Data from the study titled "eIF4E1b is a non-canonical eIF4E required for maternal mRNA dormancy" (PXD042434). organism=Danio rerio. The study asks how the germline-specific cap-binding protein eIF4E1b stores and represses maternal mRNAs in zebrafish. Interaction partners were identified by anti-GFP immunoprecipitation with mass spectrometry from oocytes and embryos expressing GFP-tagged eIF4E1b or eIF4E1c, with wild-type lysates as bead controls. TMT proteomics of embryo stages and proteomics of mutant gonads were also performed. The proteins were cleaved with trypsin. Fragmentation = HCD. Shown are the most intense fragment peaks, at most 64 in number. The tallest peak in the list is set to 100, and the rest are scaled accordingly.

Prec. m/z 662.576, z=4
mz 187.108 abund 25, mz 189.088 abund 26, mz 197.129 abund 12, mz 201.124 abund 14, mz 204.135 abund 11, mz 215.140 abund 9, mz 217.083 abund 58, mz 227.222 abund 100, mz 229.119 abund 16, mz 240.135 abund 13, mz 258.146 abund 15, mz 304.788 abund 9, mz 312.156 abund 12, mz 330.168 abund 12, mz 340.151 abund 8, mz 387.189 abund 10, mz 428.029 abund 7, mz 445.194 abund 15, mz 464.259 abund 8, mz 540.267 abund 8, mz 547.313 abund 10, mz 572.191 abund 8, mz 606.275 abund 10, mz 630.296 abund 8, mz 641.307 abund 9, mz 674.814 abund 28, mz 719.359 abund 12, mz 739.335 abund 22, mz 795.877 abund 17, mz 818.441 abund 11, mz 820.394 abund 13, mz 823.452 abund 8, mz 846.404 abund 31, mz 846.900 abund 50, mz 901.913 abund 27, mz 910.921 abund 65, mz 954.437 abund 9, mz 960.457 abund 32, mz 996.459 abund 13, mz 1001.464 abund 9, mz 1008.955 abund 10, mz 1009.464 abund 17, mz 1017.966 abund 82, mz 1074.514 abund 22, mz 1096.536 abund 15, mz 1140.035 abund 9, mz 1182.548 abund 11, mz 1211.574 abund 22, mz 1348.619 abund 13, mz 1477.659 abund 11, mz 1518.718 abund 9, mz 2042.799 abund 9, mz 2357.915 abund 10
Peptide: LGLSEIDVETIEHDYDRDGLTEK
Confidence: very high, 99%
Could also be: -
Modifications: none
Molecular formula: C113H179N29O44
Explained intensity: 69%
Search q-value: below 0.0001
Protein match: Receptor-interacting protein 1 (ripk1l, Q0MSH9)
Position in protein: 590-612
Measured neutral mass: 2646.275 Da
Order not fixed by the main ion series: L1-L3, S4-E5, Y15-D16, R17-D18, G19-K23
Ions assigned: y5 = 547.313, y7 = 818.441, y9 = 1096.536, y10 = 1211.574, y10 2+ = 606.275, y11 = 1348.619, y11 2+ = 674.814, y12 = 1477.659, y12 2+ = 739.335, y13 2+ = 795.877, y14 2+ = 846.404, y15 2+ = 910.921, y16 2+ = 960.457, y17 2+ = 1017.966, y18 2+ = 1074.514, y20 2+ = 1182.548, y2-H2O = 258.146, y15-H2O 2+ = 901.913, y17-H2O 2+ = 1008.955, y17-NH3 2+ = 1009.464, int(SE-CO) = 189.088, int(TI-H2O) = 197.129, int(LS) = 201.124, int(TI) = 215.140, int(SE) = 217.083, int(ID) = 229.119, int(LSE-H2O) = 312.156, int(LSE) = 330.168, int(GLSE) = 387.189, int(SEID) = 445.194, y14 2+ iso1 = 846.900